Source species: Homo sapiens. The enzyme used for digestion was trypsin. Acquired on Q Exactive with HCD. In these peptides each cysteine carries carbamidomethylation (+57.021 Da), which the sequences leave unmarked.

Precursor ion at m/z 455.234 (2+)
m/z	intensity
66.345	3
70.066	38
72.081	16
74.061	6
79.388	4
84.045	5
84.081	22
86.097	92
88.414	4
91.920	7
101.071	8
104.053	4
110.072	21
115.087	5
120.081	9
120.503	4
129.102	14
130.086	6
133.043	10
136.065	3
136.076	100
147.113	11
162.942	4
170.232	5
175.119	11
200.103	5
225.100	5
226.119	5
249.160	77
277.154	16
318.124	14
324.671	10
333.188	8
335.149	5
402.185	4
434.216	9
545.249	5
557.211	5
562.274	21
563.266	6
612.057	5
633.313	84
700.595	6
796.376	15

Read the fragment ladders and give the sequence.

For the precursor at m/z 455.234 in charge state 2+, the neutral mass is 908.453 Da.

Take water plus a proton (19.018) as the start and read the y series from the C-terminus:
y1 175.119: +156.101 = R
y2 335.149: +160.030 = C(+57.02)
y3 434.216: +99.067 = V
y4 562.274: +128.058 = Q
y5 633.313: +71.039 = A
y6 796.376: +163.063 = Y
Step from the final y ion to the whole peptide (MH+): 113.08 = L/I

The sequence assigned to this spectrum is LYAQVCR, and its computed mass is 908.454 Da. The mass differences alone cannot distinguish L from I.

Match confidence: firm, 99%
Ion assignments: immonium Y = 136.076; immonium L/I = 86.097; y5 = 633.313; a2 = 249.160; y4 = 562.274; immonium V = 72.081; b2 = 277.154; y6 = 796.376; y2-NH3 = 318.124; y1 = 175.119; immonium C(cam) = 133.043; y3 = 434.216; immonium Q = 101.071; y2 = 335.149; int AQ = 200.103; immonium Q-NH3 = 84.045; y4-NH3 = 545.249